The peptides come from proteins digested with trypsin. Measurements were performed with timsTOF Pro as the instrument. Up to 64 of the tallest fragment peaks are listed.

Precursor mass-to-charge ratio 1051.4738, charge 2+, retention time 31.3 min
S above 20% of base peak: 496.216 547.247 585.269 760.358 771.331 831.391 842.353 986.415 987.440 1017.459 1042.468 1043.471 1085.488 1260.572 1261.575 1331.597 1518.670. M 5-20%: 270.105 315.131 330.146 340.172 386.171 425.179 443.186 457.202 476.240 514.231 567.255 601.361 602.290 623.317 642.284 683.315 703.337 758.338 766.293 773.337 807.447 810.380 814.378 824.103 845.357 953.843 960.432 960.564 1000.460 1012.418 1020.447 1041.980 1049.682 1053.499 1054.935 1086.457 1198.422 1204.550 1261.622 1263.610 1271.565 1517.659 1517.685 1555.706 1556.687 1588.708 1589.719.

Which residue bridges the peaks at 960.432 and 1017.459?
The gap is 57.027, which matches glycine (G), residue mass 57.021.

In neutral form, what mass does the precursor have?
It comes to 2100.933 Da, via (m/z − 1.00728) × 2.

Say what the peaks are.
315.131 is b4 | 386.171 is b5 | 425.179 is b6-H2O | 443.186 is b6 | 496.216 is b7-H2O | 514.231 is b7 | 547.247 is y4 | 567.255 is b8-H2O | 585.269 is b8 | 602.290 is y12 2+ | 642.284 is b9 | 703.337 is y6 | 760.358 is y7 | 771.331 is b10 | 814.378 is y8-NH3 | 831.391 is y8 | 842.353 is b11 | 960.432 is y9 | 986.415 is b13 | 987.440 is y22 2+ | 1017.459 is y10 | 1042.468 is precursor-H2O 2+ | 1085.488 is b14 | 1260.572 is y13 | 1261.575 is y13 isotope | 1271.565 is b16 | 1331.597 is y14 | 1517.685 is y16 | 1555.706 is b20 | 1588.708 is y17 | 1589.719 is y17 isotope

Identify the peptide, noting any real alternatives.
{"GAGEAGAAGEAGSVGEAGGVNEER": "confident"}

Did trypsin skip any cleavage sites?
No.